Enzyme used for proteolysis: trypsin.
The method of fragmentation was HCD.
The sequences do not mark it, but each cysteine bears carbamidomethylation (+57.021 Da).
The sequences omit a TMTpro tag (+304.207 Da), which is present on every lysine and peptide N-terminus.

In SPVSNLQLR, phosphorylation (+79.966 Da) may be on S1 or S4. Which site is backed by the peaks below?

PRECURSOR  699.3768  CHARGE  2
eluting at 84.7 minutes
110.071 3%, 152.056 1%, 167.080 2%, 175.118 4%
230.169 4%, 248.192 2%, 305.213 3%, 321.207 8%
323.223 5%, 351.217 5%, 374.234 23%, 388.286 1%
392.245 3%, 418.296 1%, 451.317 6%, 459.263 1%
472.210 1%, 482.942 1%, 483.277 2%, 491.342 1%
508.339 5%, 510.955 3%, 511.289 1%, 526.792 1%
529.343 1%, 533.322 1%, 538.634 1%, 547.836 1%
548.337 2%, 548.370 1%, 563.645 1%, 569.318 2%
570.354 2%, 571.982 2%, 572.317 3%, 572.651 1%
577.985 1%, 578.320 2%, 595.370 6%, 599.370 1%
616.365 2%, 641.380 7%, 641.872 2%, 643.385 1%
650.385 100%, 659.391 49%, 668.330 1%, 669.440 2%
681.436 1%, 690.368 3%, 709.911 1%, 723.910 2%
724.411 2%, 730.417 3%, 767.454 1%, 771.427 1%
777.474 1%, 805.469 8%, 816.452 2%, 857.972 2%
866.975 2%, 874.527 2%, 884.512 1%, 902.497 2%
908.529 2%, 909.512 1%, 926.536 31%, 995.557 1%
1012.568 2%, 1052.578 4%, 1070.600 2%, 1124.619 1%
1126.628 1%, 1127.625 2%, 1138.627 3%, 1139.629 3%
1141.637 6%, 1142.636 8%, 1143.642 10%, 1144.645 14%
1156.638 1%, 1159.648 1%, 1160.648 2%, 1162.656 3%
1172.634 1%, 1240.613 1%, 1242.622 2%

Site assignment: S1 (S[Phospho]PVSNLQLR). Ion evidence (b3 at 668.330, y6 at 730.417 and y8 at 926.536) fits S1, not S4.

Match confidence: 99%
Ions assigned:
m/z 175.118: y1
m/z 305.213: tag ion
m/z 472.210: b1
m/z 529.343: y4
m/z 570.354: b3-H3PO4
m/z 643.385: y5
m/z 650.385: parent-H3PO4++
m/z 668.330: b3
m/z 690.368: parent-H2O++
m/z 730.417: y6
m/z 771.427: b5-H3PO4
m/z 884.512: b6-H3PO4
m/z 908.529: y8-H2O
m/z 909.512: y8-NH3
m/z 926.536: y8
m/z 1012.568: b7-H3PO4